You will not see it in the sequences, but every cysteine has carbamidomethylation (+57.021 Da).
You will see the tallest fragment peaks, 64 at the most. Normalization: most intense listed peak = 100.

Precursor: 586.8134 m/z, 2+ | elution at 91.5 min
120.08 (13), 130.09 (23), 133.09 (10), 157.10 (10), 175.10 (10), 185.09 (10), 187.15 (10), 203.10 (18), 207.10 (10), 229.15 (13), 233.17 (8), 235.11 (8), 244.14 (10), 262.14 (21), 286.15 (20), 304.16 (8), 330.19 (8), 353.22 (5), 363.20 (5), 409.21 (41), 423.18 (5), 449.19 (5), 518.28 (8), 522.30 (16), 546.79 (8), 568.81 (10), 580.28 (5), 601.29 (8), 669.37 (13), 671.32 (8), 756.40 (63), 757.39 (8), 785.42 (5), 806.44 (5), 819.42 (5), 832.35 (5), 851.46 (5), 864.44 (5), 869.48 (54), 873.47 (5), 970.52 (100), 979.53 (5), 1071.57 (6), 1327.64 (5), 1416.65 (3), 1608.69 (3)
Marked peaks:
- 120.08: imm(F)
- 130.09: y1-NH3
- 185.09: b2-H2O
- 203.10: b2
- 262.14: y2
- 304.16: b3
- 409.21: y3
- 522.30: y4
- 669.37: y5
- 756.40: y6
- 851.46: y7-H2O
- 869.48: y7
- 970.52: y8
- 1071.57: y9
Candidates:
- TTTLSFIFDK, near certain, 99%
Elemental formula: C55H85N11O17
Monoisotopic mass: 1171.6125 Da
Precursor error: -0.2 ppm
Bond coverage: 8 of 9
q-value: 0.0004

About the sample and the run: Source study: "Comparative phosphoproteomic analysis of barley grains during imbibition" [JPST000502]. Embryos from imbibed half-grains were extracted in 8 M urea, digested with Lys-C and trypsin, and SDB-XC desalted. Phosphopeptides were enriched by HAMMOC titania tips and analysed by LC-MS/MS on a TripleTOF 5600. The sample: organism: Hordeum vulgare; strain: Golden Promise; material: embryo; extract: phosphopeptide enrichment (HAMMOC, titania). Proteolytic enzyme: trypsin. MS/MS acquired on TripleTOF 5600.